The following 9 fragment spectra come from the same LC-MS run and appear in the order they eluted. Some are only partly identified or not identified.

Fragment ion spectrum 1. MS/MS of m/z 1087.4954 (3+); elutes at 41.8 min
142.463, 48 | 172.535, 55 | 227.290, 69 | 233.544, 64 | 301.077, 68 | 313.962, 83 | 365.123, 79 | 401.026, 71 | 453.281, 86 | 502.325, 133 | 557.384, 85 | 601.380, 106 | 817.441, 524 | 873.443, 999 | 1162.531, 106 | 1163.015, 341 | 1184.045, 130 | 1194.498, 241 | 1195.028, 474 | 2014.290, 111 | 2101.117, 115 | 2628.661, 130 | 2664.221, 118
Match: no reliable match

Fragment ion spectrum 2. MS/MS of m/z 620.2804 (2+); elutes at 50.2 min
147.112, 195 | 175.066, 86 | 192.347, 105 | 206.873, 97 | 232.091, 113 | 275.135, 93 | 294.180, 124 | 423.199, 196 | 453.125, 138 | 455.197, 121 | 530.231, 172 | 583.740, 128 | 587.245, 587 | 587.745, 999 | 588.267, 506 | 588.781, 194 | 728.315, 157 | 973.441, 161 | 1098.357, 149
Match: SGSVHM[+15.9949]EMAFK - low; alternatively SGSVHMEM[+15.9949]AFK - very low
The doubt is over which residue is modified.
Peaks accounted for for the leading candidate: y1 at 147.112 | b3 at 232.091 | y2 at 294.180 | y7-CH4SO 2+ at 423.199 | y7 2+ at 455.197

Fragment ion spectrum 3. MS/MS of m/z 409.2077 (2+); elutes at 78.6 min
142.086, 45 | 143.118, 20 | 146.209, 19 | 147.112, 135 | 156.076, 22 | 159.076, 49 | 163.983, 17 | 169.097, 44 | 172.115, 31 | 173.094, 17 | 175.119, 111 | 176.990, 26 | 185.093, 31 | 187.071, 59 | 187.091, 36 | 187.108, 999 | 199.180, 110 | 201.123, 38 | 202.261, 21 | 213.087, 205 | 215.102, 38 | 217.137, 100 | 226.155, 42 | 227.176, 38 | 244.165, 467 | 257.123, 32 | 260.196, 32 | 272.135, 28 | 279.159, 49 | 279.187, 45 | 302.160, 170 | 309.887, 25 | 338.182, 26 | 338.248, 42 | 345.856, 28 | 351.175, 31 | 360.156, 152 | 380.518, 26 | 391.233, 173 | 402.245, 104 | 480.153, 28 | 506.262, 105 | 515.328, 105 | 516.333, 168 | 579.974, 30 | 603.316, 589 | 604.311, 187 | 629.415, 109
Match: no peptide assigned

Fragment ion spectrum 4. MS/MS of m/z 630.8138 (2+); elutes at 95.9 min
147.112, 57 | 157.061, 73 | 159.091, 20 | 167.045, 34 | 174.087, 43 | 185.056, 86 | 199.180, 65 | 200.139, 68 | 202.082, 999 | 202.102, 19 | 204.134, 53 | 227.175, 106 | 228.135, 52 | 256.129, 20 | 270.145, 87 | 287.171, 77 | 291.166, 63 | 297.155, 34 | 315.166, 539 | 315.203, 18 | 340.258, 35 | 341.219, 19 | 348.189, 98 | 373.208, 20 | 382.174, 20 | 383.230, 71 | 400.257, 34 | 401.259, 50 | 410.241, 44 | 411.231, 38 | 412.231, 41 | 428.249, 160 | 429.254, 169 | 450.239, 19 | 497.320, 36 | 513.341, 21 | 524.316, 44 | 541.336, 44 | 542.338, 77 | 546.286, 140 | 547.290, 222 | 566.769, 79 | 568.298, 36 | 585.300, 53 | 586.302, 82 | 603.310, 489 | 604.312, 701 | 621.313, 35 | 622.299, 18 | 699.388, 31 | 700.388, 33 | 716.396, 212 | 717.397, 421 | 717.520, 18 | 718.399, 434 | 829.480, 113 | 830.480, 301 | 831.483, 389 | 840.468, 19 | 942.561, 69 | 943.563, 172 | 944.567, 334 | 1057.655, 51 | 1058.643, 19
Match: none found

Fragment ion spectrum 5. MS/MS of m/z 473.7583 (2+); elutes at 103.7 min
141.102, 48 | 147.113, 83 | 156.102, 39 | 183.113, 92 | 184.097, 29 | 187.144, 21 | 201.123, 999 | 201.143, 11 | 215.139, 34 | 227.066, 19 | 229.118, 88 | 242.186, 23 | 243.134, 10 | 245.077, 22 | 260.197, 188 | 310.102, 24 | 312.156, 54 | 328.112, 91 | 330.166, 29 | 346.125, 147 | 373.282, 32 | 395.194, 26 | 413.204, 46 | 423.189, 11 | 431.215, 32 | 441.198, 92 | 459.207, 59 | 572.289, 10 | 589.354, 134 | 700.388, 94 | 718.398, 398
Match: DLEDTILK - fairly high
Peaks accounted for: y1 at 147.113 | internal-TI-CO at 187.144 | a2 at 201.123 | internal-TI at 215.139 | internal-ED-H2O at 227.066 | b2 at 229.118 | y2-H2O at 242.186 | internal-LE at 243.134 | internal-ED at 245.077 | y2 at 260.197 | internal-EDT-H2O at 328.112 | a3 at 330.166 | internal-EDT at 346.125 | y3 at 373.282 | internal-LEDT at 459.207 | y5 at 589.354 | y6-H2O at 700.388 | y6 at 718.398

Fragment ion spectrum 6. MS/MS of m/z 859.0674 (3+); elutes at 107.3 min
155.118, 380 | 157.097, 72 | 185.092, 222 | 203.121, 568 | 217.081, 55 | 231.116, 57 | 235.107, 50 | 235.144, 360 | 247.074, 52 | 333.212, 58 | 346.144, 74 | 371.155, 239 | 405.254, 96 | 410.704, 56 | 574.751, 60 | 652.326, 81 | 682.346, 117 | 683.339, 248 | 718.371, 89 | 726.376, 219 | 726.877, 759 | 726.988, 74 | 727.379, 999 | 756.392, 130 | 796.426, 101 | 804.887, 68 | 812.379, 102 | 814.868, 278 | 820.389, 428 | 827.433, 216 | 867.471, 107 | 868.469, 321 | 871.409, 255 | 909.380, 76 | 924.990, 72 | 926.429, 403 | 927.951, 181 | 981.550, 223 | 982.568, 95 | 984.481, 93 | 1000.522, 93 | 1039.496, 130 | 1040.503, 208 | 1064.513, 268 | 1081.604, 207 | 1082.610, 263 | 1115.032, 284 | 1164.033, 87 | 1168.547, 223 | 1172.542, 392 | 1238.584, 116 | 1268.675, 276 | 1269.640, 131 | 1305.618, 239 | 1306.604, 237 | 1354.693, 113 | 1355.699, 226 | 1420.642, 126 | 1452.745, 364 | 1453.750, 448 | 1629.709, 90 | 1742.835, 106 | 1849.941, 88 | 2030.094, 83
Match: not identified

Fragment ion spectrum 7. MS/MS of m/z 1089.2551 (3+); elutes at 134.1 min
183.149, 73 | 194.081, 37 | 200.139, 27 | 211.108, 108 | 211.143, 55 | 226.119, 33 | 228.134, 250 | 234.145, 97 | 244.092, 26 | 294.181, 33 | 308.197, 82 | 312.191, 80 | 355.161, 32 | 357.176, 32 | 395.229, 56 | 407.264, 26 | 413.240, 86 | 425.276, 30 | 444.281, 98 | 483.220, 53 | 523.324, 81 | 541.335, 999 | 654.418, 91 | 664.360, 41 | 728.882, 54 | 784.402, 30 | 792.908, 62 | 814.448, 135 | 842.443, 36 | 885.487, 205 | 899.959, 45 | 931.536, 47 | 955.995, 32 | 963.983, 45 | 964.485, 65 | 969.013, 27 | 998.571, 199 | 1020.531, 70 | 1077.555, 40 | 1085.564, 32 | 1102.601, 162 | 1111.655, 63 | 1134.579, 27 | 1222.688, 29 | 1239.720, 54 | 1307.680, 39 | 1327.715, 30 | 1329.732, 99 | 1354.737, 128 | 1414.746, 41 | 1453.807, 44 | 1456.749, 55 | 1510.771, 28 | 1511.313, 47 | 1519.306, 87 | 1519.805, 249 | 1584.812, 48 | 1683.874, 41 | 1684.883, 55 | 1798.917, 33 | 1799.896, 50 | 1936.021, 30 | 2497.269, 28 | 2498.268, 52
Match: VQPLTLANALHGNPQEQVDQLLAC[+57.0215]LPPISK at M+1 - fairly high
Peaks accounted for: internal-PL-CO at 183.149 | a2 at 200.139 | b2-NH3 at 211.108 | internal-PL at 211.143 | internal-QP at 226.119 | b2 at 228.134 | y2 at 234.145 | internal-DQ at 244.092 | internal-PLT-H2O at 294.181 | internal-LPP at 308.197 | internal-PLT at 312.191 | internal-PQE at 355.161 | internal-EQV at 357.176 | internal-PPIS at 395.229 | internal-PLTL at 425.276 | y4 at 444.281 | internal-PQEQ at 483.220 | y5-H2O at 523.324 | y5 at 541.335 | y6 at 654.418 | y7 at 814.448 | b16 2+ at 842.443 | y8 at 885.487 | y9 at 998.571 | b20 2+ at 1077.555 | y10 at 1111.655 | y11-NH3 at 1222.688 | y11 at 1239.720 | b13 at 1329.732 | y12 at 1354.737 | y13 at 1453.807 | y28 2+ at 1519.306 | y28 2+ isotope at 1519.805 | b16 at 1683.874 | b16 isotope at 1684.883 | y17 at 1936.021

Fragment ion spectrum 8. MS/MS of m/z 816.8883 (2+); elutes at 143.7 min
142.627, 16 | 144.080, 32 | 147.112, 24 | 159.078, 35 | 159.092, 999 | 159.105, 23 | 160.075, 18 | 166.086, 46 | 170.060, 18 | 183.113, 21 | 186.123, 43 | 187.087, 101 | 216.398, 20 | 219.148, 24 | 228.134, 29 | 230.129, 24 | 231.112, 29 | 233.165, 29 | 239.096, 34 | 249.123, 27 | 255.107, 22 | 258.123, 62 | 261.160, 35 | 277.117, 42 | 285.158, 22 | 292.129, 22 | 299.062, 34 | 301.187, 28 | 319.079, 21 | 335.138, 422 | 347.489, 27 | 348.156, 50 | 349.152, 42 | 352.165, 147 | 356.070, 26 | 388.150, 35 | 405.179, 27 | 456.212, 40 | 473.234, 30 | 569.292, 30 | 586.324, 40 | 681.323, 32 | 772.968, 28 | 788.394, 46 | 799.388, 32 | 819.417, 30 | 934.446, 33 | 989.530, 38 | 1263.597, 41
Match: LSGTNLGYQFEAWF - fairly high
Protein match: Maltoporin (B9G79_12595, A0A1Z3NA43); Protein positions: 434-447
Peaks accounted for: internal-GT at 159.078 | immonium W at 159.092 | y1 at 166.086 | b2-H2O at 183.113 | internal-NL at 228.134 | internal-AW-CO at 230.129 | internal-FE-CO at 249.123 | internal-AW at 258.123 | internal-FE at 277.117 | internal-NLG at 285.158 | internal-YQ at 292.129 | internal-FEA at 348.156 | internal-GYQ at 349.152 | y2 at 352.165 | internal-QFE at 405.179 | b5-NH3 at 456.212 | b5 at 473.234 | b6-NH3 at 569.292 | b6 at 586.324 | b8-H2O at 788.394 | b12-H2O at 1263.597

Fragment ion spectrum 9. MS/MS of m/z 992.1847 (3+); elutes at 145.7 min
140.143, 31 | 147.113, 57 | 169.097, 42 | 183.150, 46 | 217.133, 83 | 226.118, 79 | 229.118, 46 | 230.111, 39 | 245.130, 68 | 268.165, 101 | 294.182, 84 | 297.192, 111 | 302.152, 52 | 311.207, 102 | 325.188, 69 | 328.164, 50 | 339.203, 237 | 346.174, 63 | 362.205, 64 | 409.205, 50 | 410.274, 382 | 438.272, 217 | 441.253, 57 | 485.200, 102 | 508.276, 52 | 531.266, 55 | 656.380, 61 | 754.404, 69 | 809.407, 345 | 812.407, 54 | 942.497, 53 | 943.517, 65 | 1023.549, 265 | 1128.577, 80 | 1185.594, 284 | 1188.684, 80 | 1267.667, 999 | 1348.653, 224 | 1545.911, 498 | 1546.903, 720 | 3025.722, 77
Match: LGASALMQGLADGYFVLPFTLGNYLGGTK - fairly high
Protein match: succinate dehydrogenase (sdhA, Q6MRQ0); Protein positions: 438-466
Peaks accounted for: y1 at 147.113 | internal-LM at 245.130 | internal-PFT-H2O at 328.164 | internal-PFT at 346.174 | y4 at 362.205 | b8-H2O at 754.404 | y8 at 809.407 | b9-NH3 at 812.407 | b10 at 942.497 | y10 at 1023.549 | b12 at 1128.577 | b13 at 1185.594 | y12 at 1267.667 | b14 at 1348.653

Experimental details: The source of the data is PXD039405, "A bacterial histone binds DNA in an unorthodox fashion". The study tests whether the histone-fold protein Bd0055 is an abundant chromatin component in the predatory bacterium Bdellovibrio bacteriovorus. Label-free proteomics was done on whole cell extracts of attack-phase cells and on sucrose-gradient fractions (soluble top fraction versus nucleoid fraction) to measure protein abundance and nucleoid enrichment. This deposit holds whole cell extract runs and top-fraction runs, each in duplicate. Sample conditions: organism: Bdellovibrio bacteriovorus; material: cells; extract: whole cell extract; method: Q Exactive, HCD, 120 min gradient. Digestion: trypsin. Fragmentation was done with HCD.